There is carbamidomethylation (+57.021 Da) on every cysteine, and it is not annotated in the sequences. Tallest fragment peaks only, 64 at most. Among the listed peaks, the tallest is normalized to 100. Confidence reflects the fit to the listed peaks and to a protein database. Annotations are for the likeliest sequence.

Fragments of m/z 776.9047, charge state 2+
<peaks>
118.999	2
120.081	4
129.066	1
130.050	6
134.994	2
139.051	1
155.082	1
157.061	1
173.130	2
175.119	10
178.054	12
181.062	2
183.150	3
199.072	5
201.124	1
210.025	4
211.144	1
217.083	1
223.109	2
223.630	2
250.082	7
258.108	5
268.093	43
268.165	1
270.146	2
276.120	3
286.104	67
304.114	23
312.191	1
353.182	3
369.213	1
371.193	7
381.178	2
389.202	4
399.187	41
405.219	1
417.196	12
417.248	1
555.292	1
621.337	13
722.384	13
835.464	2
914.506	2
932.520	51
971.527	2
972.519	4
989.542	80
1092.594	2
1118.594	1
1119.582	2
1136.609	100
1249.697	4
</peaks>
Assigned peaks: 175.119 = y1; 417.248 = y3; 621.337 = y5; 722.384 = y6; 835.464 = y7; 932.520 = y8; 989.542 = y9; 1136.609 = y10; 1249.697 = y11; 130.050 = b1; 217.083 = b2; 304.114 = b3; 417.196 = b4; 914.506 = y8-18; 971.527 = y9-18; 972.519 = y9-17; 1118.594 = y10-18; 1119.582 = y10-17; 199.072 = b2-18; 286.104 = b3-18; 399.187 = b4-18; 276.120 = a3; 389.202 = a4; 155.082 = int. GP; 173.130 = int. SI-28; 183.150 = int. PL-28; 201.124 = int. SI; 211.144 = int. PL; 268.165 = int. GPL; 312.191 = int. PLT; 369.213 = int. GPLT; 120.081 = immonium F
ID: [Acetyl]-SSSIFGPLTGFLER
Probability correct: 0.99
Calculated mass: 1551.7933 Da | Intensity explained: 82% | Species: Saccharomyces cerevisiae | Residues the ladder does not order: G10-F11, L12-E13

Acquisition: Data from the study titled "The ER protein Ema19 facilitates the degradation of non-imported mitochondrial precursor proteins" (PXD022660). Species listed for the study: Chlamydomonas reinhardtii and Saccharomyces cerevisiae. Experimental condition: material: cell lysate; medium: full medium with 2% glucose; extract: GFP-Trap co-immunoprecipitation, on-bead tryptic digest. Protease for the digest: trypsin. The spectra were recorded on Q Exactive HF. Fragment m/z values are singly charged equivalents where a charge could be assigned, and as recorded otherwise.